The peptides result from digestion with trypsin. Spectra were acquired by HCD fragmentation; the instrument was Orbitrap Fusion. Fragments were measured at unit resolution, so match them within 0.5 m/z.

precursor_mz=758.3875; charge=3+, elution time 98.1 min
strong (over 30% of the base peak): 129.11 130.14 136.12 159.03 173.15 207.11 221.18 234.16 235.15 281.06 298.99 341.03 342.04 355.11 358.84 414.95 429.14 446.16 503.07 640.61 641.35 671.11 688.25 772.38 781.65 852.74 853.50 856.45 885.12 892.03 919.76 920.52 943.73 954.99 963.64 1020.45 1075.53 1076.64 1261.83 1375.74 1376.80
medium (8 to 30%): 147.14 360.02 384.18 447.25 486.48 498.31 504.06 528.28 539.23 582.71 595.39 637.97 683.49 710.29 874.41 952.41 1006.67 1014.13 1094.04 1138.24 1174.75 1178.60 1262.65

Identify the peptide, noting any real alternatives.
* FSLSGGYWNSVSDIAKDLVSK: 99%

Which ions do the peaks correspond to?
129.11 y1-H2O | 136.12 Y immonium | 147.14 y1 | 159.03 W immonium | 207.11 a2 | 234.16 y2 | 446.16 y4 | 688.25 y13(2+) | 781.65 y14(2+) | 963.64 y18(2+) | 1020.45 b19(2+) or y19(2+) | 1075.53 y10 | 1076.64 y10 iso1 | 1174.75 y11 | 1261.83 y12 | 1262.65 y12 iso1 | 1375.74 y13

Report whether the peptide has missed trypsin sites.
1 found, after K16.

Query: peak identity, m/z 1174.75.
The ion observed at m/z 1174.75 is y11. It represents the last 11 residues (VSDIAKDLVSK), charge 1+.